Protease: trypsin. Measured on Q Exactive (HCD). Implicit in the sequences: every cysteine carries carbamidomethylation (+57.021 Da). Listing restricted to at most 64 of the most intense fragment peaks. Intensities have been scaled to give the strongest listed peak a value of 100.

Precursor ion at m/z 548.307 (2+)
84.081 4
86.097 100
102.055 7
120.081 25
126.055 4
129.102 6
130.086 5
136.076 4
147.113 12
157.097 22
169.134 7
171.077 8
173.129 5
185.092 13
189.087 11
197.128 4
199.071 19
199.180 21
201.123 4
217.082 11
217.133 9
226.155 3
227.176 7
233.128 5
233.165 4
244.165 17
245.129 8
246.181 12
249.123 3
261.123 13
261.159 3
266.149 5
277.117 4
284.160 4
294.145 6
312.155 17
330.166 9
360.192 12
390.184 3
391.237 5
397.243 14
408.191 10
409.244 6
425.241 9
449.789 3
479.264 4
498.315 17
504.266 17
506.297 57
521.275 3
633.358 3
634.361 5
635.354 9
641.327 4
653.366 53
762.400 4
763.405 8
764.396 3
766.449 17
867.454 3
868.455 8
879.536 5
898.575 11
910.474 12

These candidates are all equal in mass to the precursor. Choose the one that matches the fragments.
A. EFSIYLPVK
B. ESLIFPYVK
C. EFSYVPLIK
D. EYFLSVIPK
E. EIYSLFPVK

The answer is B, ESLIFPYVK. b and y ions matched: 3 for A, 9 for B, 2 for C, 2 for D and 2 for E.

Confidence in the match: secure, 99%
Interpreted peaks: 147.113 is y1+ | 246.181 is y2+ | 409.244 is y3+ | 506.297 is y4+ | 653.366 is y5+ | 766.449 is y6+ | 879.536 is y7+ | 217.082 is b2+ | 330.166 is b3+ | 129.102 is y1-H2O+ | 130.086 is y1-NH3+ | 199.071 is b2-H2O+ | 312.155 is b3-H2O+ | 425.241 is b4-H2O+ | 102.055 is a1+ | 189.087 is a2+ | 173.129 is int(SL-CO) | 199.180 is int(LI-CO) | 201.123 is int(SL) | 217.133 is int(FP-CO) | 227.176 is int(LI) | 233.128 is int(PY-CO) | 233.165 is int(IF-CO) | 245.129 is int(FP) | 261.123 is int(PY) | 261.159 is int(IF) | 360.192 is int(PYV) | 408.191 is int(FPY) | 521.275 is int(IFPY) | 84.081 is imm K-NH3 | 86.097 is imm L/I | 120.081 is imm F | 136.076 is imm Y